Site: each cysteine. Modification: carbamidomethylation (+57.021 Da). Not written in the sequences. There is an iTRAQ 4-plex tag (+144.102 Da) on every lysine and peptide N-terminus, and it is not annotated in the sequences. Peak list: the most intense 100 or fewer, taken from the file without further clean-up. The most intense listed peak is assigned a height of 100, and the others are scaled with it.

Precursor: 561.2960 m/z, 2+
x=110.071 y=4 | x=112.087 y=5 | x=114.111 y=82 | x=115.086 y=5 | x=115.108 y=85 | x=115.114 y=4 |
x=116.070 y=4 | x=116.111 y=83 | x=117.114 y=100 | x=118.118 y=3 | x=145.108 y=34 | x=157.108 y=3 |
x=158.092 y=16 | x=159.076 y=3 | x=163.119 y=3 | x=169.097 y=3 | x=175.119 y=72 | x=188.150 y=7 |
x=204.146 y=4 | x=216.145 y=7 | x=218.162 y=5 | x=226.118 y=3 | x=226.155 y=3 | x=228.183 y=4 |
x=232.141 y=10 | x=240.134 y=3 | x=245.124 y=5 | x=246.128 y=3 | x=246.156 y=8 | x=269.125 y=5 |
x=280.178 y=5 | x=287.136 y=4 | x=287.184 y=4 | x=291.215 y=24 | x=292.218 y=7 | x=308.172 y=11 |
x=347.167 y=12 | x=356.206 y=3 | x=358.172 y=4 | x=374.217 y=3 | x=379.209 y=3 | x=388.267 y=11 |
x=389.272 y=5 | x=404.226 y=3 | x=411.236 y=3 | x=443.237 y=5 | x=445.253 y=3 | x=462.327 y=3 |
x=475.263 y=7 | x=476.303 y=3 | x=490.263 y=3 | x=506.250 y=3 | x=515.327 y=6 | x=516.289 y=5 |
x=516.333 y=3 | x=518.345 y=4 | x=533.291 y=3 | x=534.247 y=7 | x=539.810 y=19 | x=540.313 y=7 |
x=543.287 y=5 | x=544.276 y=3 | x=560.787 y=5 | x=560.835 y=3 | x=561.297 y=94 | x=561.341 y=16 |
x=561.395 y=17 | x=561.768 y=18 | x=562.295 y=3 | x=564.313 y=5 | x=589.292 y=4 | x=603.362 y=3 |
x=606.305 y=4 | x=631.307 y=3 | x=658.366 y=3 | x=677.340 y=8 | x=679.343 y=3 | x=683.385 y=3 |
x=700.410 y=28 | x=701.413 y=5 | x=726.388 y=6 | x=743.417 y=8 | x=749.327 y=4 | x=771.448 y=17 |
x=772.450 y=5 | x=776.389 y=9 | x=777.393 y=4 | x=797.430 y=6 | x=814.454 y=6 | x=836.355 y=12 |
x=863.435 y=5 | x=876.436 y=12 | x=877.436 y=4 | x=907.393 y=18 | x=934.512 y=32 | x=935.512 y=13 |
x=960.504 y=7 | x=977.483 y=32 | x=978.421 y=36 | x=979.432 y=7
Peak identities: imm(R-NH3) at 112.087, reporter ion at 114.111, reporter ion at 115.108, reporter ion at 115.114, reporter ion at 116.111, reporter ion at 117.114, reporter ion isotope at 118.118, whole tag at 145.108, y1-H2O at 157.108, y1-NH3 at 158.092, y1 at 175.119, a1 at 218.162, y2-NH3 at 245.124, b1 at 246.156, b3 at 445.253, b4 at 516.289, prec++ at 561.297, y6 at 606.305, b6 at 658.366, y7 at 677.340, y9 at 876.436, y9 isotope at 877.436
Proposed sequence: TAQAAAAMSR
Certainty: probable
Not ruled out: -
Modifications: only the fixed ones
Elemental formula: C42[13C]3H80N15[15N]O15S
Mass error: -0.6 ppm
Share of listed intensity explained: 52%
Bond coverage: 5 of 9
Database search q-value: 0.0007
Taxon: Mus musculus
Measured neutral mass: 1120.577 Da
Residues whose order the peaks leave open: A2-Q3, A7-S9

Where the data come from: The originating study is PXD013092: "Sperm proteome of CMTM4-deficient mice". In terms of species, the sample is from Mus musculus. Sample details: material: sperm; itraq mix: Cmtm4 knockout and wild type. The proteins had been digested by trypsin. Mass spectrometer: Q Exactive.